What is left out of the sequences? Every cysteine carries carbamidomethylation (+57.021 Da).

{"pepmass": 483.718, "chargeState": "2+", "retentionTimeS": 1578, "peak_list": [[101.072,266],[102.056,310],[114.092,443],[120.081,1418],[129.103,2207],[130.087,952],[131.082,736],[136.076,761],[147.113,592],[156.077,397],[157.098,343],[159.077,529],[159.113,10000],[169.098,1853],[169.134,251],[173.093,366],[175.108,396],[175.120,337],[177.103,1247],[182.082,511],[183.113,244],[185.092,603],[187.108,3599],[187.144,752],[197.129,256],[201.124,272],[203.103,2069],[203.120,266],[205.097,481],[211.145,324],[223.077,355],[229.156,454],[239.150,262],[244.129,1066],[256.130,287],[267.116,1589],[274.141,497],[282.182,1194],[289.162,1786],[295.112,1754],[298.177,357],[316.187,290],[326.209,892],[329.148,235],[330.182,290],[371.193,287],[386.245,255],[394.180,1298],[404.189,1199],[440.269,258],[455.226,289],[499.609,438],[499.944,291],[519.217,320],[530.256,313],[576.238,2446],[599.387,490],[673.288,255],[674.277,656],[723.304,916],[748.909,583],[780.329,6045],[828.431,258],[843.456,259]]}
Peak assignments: immonium F 120.081 | int(VG-CO) 129.103 | int(VG) 157.098 | a(2) 159.113 | b(2)-H2O 169.098 | int(GF-CO) 177.103 | b(2) 187.108 | int(GF) 205.097 | b(3) 244.129 | y(3) 289.162 | y(4) 404.189 | y(5) 519.217 | y(6) 576.238 | y(7) 723.304 | y(8) 780.329
Putative IDs:
  SVGFGDDGRG - firm
Modifications: none
Formula: C39H59N13O16
Bonds covered: 6 of 9
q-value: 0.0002

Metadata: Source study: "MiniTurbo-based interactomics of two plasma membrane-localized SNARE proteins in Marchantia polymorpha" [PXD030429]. The sample derives from Marchantia polymorpha. The protease here was trypsin. Acquisition: HCD on Q Exactive.